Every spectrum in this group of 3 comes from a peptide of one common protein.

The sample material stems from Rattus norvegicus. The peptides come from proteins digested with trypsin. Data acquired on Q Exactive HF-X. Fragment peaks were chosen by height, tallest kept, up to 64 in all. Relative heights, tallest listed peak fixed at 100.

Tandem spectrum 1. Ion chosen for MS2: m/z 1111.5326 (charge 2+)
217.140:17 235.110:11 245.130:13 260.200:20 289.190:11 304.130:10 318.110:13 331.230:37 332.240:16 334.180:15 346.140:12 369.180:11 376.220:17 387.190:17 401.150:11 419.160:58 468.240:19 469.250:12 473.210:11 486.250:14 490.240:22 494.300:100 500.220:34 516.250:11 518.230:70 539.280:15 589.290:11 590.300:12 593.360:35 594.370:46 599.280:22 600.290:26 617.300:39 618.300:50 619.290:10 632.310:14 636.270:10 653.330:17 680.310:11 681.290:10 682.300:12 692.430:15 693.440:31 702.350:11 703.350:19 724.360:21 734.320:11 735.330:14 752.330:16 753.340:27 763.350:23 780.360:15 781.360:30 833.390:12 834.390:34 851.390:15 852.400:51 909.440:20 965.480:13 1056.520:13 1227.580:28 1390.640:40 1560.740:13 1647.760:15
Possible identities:
#1 IMTASASGIYGNFGQANYSAAK [very strong, 99%]
Fragment ions:
y_3	289.190
y_4	376.220
y_5	539.280
y_6	653.330
y_7	724.360
y_9	909.440
y_10	1056.520
y_12	1227.580
y_13	1390.640
y_15	1560.740
y_16	1647.760
b_2	245.130
y_17-NH3²⁺	851.390
a_2	217.140

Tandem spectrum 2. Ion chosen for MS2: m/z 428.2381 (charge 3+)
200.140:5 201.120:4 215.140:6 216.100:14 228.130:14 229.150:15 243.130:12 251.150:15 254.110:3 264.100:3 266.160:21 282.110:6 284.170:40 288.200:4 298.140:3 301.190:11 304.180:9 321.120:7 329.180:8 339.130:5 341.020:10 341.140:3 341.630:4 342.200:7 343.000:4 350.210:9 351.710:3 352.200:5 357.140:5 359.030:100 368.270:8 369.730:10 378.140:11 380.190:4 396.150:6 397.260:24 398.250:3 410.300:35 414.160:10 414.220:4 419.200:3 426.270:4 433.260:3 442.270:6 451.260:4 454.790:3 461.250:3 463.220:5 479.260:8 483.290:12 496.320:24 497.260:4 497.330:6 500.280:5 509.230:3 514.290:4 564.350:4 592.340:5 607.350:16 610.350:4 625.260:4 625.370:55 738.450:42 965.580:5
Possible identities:
#1 ESTGGIIEVLHK [very strong, 99%]
Fragment ions:
y_2	284.170
y_3	397.260
y_4	496.320
y_5	625.370
y_6	738.450
y_6²⁺	369.730
y_7²⁺	426.270
y_8²⁺	454.790
y_9	965.580
y_9²⁺	483.290
y_2-H2O	266.160
y_5-H2O	607.350
y_5-H2O²⁺	304.180
b_4-H2O	357.140
b_5-H2O	414.160
TGG internal	216.100
TGGI internal	329.180
IEV internal	342.200
EVLH internal	479.260

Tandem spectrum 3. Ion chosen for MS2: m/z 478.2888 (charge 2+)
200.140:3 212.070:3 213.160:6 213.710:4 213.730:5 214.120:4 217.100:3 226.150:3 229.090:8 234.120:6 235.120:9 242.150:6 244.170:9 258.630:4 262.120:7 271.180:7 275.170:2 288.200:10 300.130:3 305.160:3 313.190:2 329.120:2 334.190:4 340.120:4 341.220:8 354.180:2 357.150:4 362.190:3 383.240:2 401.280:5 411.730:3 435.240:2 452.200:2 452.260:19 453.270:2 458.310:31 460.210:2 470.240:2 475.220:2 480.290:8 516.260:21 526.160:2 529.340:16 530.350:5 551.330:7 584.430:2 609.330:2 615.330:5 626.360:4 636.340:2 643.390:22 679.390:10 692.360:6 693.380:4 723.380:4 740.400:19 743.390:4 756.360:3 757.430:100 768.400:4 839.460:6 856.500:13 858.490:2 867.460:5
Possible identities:
#1 VVNNAGILR [very strong, 99%]
Fragment ions:
y_2	288.200
y_3	401.280
y_4	458.310
y_5	529.340
y_6	643.390
y_7	757.430
y_8	856.500
b_3	313.190
y_2-NH3	271.180
y_6-NH3	626.360
y_7-NH3	740.400
y_8-NH3	839.460
VN internal	214.120
AGI internal	242.150
NNA internal	300.130
NNAG internal	357.150

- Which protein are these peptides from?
  Peroxisomal multifunctional enzyme type 2 (Hsd17b4, P97852).

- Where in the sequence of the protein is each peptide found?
  VVNNAGILR (96-104), IMTASASGIYGNFGQANYSAAK (147-168), ESTGGIIEVLHK (290-301).

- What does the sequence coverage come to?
  43 out of 735 residues (6%).